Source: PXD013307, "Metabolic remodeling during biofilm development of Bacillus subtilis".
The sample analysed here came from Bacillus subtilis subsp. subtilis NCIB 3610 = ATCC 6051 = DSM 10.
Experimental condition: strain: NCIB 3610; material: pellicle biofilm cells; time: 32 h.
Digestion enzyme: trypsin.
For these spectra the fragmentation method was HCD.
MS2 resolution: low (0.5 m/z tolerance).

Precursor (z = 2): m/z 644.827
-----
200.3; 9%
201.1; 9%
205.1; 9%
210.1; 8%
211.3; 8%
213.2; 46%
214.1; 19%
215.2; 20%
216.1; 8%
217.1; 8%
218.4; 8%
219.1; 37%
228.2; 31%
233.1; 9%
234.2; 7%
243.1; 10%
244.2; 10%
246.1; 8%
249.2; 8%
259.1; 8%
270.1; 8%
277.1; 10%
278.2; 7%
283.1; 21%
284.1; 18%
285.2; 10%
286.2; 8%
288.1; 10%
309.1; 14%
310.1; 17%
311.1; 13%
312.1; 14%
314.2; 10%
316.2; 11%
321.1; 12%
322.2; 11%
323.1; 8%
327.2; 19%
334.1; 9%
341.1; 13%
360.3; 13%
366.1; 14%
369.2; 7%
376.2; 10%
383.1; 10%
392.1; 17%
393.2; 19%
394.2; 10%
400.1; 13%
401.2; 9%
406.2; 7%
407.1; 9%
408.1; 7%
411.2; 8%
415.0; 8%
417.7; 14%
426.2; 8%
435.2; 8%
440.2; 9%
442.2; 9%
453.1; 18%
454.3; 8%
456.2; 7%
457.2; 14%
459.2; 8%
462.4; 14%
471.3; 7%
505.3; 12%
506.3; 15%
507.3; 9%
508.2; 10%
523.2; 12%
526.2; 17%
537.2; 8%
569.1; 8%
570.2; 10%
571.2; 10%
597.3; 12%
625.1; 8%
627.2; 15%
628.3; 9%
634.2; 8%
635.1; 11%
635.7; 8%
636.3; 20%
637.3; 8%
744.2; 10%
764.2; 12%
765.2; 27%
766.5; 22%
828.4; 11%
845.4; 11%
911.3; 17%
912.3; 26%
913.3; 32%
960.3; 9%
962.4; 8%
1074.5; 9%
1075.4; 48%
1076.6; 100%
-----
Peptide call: QVVPVLTDAM(ox)AE [confident]
Modified residues: oxidation on M10
Elemental formula: C55H93N13O20S
Share of listed intensity explained: 15%
Backbone bonds with an ion: 5 of 11
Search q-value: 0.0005
Protein match: Manganese-dependent inorganic pyrophosphatase (ppaC, P37487)
Protein positions: 298-309
Organism: Bacillus subtilis
Measured neutral mass: 1287.639 Da
Residues whose order the peaks leave open: Q1-V2, P4-V5, L6-A9, A11-E12
Explained peaks: [(210.1, "b2-H2O"), (219.1, "y2"), (228.2, "b2"), (309.1, "b3-H2O"), (310.1, "b3-NH3"), (327.2, "b3"), (366.1, "y3"), (406.2, "b4-H2O"), (407.1, "b4-NH3"), (505.3, "b5-H2O"), (506.3, "b5-NH3"), (523.2, "b5"), (962.4, "y9")]